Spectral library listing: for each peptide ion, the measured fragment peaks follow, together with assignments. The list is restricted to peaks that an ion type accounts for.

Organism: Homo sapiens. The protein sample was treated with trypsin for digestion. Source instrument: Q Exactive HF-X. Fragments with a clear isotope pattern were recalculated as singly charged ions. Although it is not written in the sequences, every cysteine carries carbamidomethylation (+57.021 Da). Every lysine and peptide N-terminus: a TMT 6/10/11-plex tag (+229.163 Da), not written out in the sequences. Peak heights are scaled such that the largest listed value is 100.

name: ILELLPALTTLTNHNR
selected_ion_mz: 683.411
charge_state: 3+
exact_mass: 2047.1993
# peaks
102.055:14 [imm. E];
110.071:31 [imm. H];
158.093:9 [y1-NH3];
175.119:27 [y1];
230.170:83 [whole tag];
343.254:13 [b1];
585.381:48 [b3];
641.310:12 [y5];
698.465:36 [b4];
811.550:26 [b5];
880.533:100 [b14²⁺];
956.490:11 [y8]
$$$$
Assignment confidence: 0.90

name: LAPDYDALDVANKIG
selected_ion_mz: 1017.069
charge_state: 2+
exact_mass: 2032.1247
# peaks
136.076:9 [imm. Y];
230.170:100 [whole tag];
315.260:26 [a1];
343.254:58 [b1];
386.296:10 [a2];
414.292:52 [b2];
546.382:6 [y3];
626.371:23 [b4];
660.426:10 [y4];
731.461:10 [y5];
830.530:15 [y6];
904.461:14 [b6];
1203.607:9 [b9];
2033.125:53 [p]
$$$$
Assignment confidence: 0.99

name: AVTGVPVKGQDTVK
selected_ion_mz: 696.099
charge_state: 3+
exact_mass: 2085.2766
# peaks
230.170:25 [whole tag];
273.212:5 [a1];
301.207:11 [b1];
372.280:3 [a2];
376.275:9 [y1];
400.275:8 [b2];
475.344:2 [y2];
501.323:4 [b3];
554.387:1 [internal PVK];
558.345:11 [b4];
576.392:10 [y3];
629.418:6 [a5];
657.413:14 [b5];
691.420:3 [y4];
853.534:1 [b7];
854.489:2 [internal PVKGQD];
876.499:7 [y6];
1182.796:1 [a8];
1210.792:5 [b8];
1233.757:5 [y7];
1267.813:1 [b9];
1395.871:2 [b10];
1429.877:27 [y9];
1510.898:12 [b11];
1528.947:1 [y10];
1585.967:4 [y11];
1611.947:3 [b12];
1687.016:7 [y12];
1711.014:2 [b13];
1786.084:4 [y13];
2086.285:100 [p]
$$$$
Assignment confidence: 0.99

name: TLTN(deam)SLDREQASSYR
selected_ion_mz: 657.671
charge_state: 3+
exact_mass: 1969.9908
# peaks
102.055:2 [imm. E];
112.087:2 [imm. R-NH3];
136.076:9 [imm. Y];
158.092:5 [y1-NH3];
175.119:16 [y1];
230.170:14 [whole tag];
321.156:3 [y2-NH3];
331.217:6 [b1];
444.302:5 [b2];
512.247:4 [y4];
545.352:4 [b3];
583.284:4 [y5];
660.377:18 [b4];
711.342:4 [y6];
747.410:5 [b5];
840.384:5 [y7];
975.520:3 [b7];
979.460:3 [y8-NH3];
996.486:18 [y8];
1094.487:3 [y9-NH3];
1224.594:2 [y10];
1293.616:2 [y11-H2O];
1311.629:52 [y11];
1388.722:2 [b10];
1409.636:3 [y12-NH3];
1426.656:8 [y12];
1527.702:2 [y13];
1605.828:4 [a13];
1615.813:3 [b13-H2O];
1633.824:4 [b13];
1640.785:2 [y14];
1971.001:100 [p]
$$$$
Assignment confidence: 0.99